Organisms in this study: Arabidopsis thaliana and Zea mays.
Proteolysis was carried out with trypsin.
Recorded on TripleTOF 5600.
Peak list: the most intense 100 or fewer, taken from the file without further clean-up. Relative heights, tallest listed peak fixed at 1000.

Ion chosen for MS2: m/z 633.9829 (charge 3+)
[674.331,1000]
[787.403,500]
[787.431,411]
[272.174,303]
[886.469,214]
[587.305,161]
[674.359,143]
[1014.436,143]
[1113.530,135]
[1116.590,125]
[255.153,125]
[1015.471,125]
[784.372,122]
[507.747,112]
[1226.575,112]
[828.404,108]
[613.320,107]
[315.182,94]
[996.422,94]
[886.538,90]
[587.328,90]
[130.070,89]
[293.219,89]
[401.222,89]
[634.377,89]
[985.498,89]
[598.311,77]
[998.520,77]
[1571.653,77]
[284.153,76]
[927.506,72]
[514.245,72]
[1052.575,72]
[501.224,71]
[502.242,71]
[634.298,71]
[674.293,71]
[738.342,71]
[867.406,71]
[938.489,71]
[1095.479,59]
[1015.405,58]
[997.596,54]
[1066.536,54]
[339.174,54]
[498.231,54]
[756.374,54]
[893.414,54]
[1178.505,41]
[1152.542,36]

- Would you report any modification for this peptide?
  No, none to report.

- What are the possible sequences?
  GEKGEPWTEVLSWEPR
Confidence: 99%

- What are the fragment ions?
  272.174 y2 +PR, 401.222 y3 +E, 587.305 y4 +W, 674.331 y5 +S, 787.403 y6 +L, 886.469 y7 +V, 1116.590 y9 +TE, 501.224 b5, 598.311 b6 +P, 784.372 b7 +W, 1014.436 b9 +TE, 507.747 b9 2+, 1113.530 b10 +V, 1226.575 b11 +L, 255.153 y2-NH3, 998.520 y8-NH3, 756.374 y12-NH3 2+, 867.406 b8-H2O, 996.422 b9-H2O, 1095.479 b10-H2O

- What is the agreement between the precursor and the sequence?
  Calculation gives m/z 633.9794, hence an error of +5.6 ppm.

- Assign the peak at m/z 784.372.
  m/z 784.372 is b7: the first 7 residues (GEKGEPW), charge 1+.

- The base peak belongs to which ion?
  Peak at m/z 674.331, assigned y5: the last 5 residues (SWEPR), charge 1+.

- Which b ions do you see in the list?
  b5, b6, b7, b9, b10 and b11.